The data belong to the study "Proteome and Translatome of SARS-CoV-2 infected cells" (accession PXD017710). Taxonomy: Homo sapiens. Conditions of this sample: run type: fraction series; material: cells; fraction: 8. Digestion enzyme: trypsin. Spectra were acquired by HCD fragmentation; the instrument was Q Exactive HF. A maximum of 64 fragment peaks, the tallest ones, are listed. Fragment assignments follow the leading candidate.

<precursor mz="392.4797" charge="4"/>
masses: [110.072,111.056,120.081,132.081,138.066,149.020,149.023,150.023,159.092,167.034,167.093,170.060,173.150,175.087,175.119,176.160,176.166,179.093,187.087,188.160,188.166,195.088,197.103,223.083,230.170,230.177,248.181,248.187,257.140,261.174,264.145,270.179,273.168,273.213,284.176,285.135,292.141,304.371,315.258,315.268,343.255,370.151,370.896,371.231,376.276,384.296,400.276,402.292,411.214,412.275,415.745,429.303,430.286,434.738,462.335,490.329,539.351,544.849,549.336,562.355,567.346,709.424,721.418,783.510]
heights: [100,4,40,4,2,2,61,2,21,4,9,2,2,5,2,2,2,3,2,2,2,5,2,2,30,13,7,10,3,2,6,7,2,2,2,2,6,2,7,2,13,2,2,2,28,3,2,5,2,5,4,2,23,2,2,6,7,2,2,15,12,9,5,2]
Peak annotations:
- 110.072: immonium H
- 120.081: immonium F
- 159.092: immonium W
- 167.093: internal GH-28
- 195.088: internal GH
- 230.170: whole tag
- 257.140: internal HF-28
- 273.168: y2-17^2
- 284.176: b3^2
- 285.135: internal HF
- 292.141: internal HPG
- 315.258: a1
- 343.255: b1
- 376.276: y1
- 402.292: a2
- 412.275: b2-18
- 430.286: b2
- 539.351: a3
- 549.336: b3-18
- 562.355: y2
- 567.346: b3
- 709.424: y3
- 721.418: b5
Top hit: (tmt)-LSHPGHFWK(tmt), firm, 99%
Modifications: a TMT 6/10/11-plex tag on the N-terminus and a TMT 6/10/11-plex tag on K9; Molecular formula: C70[13C]8H113N17[15N]2O15; Error: +1.5 ppm; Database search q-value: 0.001; Observed mass: 1565.890 Da